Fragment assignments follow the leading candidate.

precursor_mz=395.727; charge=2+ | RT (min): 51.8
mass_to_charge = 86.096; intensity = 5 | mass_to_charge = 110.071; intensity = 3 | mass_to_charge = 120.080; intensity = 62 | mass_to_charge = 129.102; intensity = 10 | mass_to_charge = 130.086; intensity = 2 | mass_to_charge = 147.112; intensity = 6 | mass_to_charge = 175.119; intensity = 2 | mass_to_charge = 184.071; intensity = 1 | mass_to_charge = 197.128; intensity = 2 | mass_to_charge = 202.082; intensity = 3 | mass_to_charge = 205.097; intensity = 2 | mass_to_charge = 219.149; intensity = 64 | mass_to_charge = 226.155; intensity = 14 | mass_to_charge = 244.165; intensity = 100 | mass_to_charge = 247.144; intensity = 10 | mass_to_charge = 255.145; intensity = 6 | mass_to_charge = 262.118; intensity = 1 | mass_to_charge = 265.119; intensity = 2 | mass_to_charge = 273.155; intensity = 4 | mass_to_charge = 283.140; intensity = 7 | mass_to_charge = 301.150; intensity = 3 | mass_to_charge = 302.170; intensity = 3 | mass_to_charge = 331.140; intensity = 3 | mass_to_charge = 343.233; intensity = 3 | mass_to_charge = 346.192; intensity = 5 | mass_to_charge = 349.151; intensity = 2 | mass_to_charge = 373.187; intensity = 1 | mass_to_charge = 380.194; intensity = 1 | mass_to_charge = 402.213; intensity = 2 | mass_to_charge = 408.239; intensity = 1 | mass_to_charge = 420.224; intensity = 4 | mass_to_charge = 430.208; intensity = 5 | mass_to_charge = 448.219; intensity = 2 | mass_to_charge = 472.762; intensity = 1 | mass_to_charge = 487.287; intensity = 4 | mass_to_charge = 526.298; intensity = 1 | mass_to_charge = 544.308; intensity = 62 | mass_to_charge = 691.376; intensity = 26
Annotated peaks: imm. F (120.080), y1-H2O (129.102), y1-NH3 (130.086), y1 (147.112), internal-GGS-H2O (184.071), internal-VP (197.128), internal-GGS (202.082), internal-FG (205.097), a2 (219.149), y2-H2O (226.155), y2 (244.165), b2 (247.144), internal-FGG (262.118), internal-GGSV (301.150), y3 (343.233), y7^2 (346.192), internal-FGGS (349.151), a5 (420.224), b5-H2O (430.208), b5 (448.219), y5 (487.287), y6-H2O (526.298), y6 (544.308), y7 (691.376)
Plausible peptides:
#1 VFGGSVPK - 99%
Calculated monoisotopic mass: 789.4385 Da | Share of listed intensity explained: 91% | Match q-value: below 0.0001 | Observed mass: 789.439 Da

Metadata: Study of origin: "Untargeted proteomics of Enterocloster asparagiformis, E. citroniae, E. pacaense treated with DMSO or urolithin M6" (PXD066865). Sample conditions: material: cell lysate; treatment: vehicle (DMSO); time: 4 h. Protease for the digest: trypsin. Which instrument? Orbitrap Fusion.